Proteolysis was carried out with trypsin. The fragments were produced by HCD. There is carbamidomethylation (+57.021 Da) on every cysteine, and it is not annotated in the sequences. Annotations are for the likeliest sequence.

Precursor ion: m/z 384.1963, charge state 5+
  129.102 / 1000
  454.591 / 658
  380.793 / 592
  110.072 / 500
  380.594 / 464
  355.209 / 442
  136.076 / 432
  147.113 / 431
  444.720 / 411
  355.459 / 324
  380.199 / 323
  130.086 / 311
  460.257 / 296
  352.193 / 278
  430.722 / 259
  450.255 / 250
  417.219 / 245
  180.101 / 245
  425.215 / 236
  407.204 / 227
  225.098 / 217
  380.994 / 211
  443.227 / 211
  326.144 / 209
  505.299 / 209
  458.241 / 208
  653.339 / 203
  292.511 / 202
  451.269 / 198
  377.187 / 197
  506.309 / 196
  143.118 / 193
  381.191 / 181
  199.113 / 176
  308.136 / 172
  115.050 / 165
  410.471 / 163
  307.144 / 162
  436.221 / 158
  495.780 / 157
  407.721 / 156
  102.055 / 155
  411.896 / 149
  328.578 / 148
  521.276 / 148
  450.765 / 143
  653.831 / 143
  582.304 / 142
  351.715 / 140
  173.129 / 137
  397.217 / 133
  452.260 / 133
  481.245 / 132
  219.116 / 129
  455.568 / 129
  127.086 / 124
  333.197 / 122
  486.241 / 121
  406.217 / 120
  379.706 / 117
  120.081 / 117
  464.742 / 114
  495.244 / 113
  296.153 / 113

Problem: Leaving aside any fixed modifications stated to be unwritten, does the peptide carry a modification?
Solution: Yes, the peptide bears deamidation on N2.

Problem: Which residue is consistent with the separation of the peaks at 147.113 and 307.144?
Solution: The spacing of 160.031 matches cysteine (C) with carbamidomethylation, whose residue mass is 160.031.

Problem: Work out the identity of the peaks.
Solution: 147.113 is y1 +K, 307.144 is y2 +C, 407.721 is y6^2+, 464.742 is y7^2+ +N, 328.578 is y13^5+, 296.153 is b4^2+, 380.199 is b6^2+ +PA, 444.720 is b7^2+ +E, 495.244 is b8^2+ +T, 458.241 is b11^3+ +NLR, 129.102 is y1-H2O, 130.086 is y1-NH3, 486.241 is b8-H2O^2+, 407.204 is a3, 380.594 is parent-H2O^5+, 380.793 is parent-NH3^5+, 102.055 is E immonium, 110.072 is H immonium, 136.076 is Y immonium, 380.994 is parent-NH3^5+ iso1, 381.191 is parent-NH3^5+ iso2

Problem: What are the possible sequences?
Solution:
  YN(+0.98)RRPAETNLRHTCK 95%